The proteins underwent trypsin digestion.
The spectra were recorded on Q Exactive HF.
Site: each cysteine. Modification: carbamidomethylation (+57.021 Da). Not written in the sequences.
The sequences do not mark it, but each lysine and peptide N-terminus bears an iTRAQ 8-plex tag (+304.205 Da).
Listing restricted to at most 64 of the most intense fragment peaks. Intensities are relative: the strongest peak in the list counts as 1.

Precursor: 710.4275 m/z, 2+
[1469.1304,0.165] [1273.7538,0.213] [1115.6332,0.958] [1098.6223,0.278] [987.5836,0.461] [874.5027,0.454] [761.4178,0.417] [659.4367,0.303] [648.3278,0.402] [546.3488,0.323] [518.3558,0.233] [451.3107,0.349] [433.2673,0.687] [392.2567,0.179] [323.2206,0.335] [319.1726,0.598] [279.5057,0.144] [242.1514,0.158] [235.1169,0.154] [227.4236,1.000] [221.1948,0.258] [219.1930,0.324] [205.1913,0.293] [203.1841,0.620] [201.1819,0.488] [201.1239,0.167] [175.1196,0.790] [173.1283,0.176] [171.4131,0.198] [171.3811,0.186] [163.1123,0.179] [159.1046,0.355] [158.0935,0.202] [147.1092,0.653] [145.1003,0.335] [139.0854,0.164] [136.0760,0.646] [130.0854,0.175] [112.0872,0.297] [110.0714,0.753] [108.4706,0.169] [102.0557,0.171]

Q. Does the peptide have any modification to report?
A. Negative.

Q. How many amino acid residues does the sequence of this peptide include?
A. A total of 10 residues.

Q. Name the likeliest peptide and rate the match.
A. QLLLSLEGSR
Estimated confidence: almost certain

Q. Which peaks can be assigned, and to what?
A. 175.1196 is y1, 433.2673 is b1, 319.1726 is y3, 987.5836 is y9, 874.5027 is y8, 761.4178 is y7, 648.3278 is y6, 546.3488 is b2, 659.4367 is b3, 112.0872 is imm(R-NH3), 518.3558 is a2, 158.0935 is y1-NH3, 102.0557 is imm(E)

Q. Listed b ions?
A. b1, b2 and b3.

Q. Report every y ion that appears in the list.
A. y1, y3, y6, y7, y8 and y9.

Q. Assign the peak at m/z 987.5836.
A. m/z 987.5836 is labelled y9, which refers to the last 9 residues (LLLSLEGSR), charge 1+.

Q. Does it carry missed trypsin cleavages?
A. None.